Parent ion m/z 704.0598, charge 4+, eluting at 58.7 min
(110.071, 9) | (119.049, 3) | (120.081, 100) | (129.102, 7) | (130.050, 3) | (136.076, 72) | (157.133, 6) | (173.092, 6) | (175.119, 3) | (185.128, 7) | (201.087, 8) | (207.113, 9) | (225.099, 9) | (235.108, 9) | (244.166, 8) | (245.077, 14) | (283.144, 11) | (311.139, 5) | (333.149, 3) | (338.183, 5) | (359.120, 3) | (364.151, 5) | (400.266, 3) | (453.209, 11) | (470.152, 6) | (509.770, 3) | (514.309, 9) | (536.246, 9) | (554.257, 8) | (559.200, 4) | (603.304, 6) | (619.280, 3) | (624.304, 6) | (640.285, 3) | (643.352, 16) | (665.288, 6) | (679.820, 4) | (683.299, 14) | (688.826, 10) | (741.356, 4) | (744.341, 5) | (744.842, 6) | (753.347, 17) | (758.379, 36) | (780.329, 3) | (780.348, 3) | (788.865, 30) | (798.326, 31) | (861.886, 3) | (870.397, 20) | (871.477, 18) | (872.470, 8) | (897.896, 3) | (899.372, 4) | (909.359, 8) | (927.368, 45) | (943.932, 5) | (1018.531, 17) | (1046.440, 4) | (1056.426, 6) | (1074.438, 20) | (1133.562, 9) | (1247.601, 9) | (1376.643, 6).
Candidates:
#1 HSIDTEDEFYAEENDFIDENRPK: 99%
PTMs: none; Chemical formula: C121H173N31O47; Error: +0.0 ppm; Share of listed intensity explained: 90%; Bond coverage: 19 of 22; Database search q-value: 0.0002
Identified fragments:
110.071 imm(H)
120.081 imm(F)
129.102 y1-H2O
136.076 imm(Y)
173.092 internal AE-CO
201.087 internal AE
207.113 internal YA-CO
225.099 b2
235.108 internal YA
244.166 y2
245.077 internal ED
283.144 internal FY-CO
311.139 internal FY
333.149 b6-H2O²⁺
338.183 b3
359.120 internal END
364.151 internal YAE
400.266 y3
453.209 b4
509.770 y8²⁺
514.309 y4
536.246 b5-H2O
554.257 b5
624.304 y10²⁺
643.352 y5
665.288 b6-H2O
679.820 y11-H2O²⁺
683.299 b6
688.826 y11²⁺
741.356 y6-NH3
744.341 y12-H2O²⁺
744.842 y12-H2O²⁺ iso1
753.347 y12²⁺
758.379 y6
780.348 y13-NH3²⁺
788.865 y13²⁺
798.326 b7
861.886 y14-NH3²⁺
870.397 y14²⁺
899.372 a8
909.359 b8-H2O
927.368 b8
943.932 y15²⁺
1018.531 y8
1046.440 a9
1056.426 b9-H2O
1074.438 b9
1133.562 y9
1247.601 y10
1376.643 y11

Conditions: Enzymatic digestion was performed using trypsin. Instrument: Orbitrap Exploris 480; fragmentation: HCD.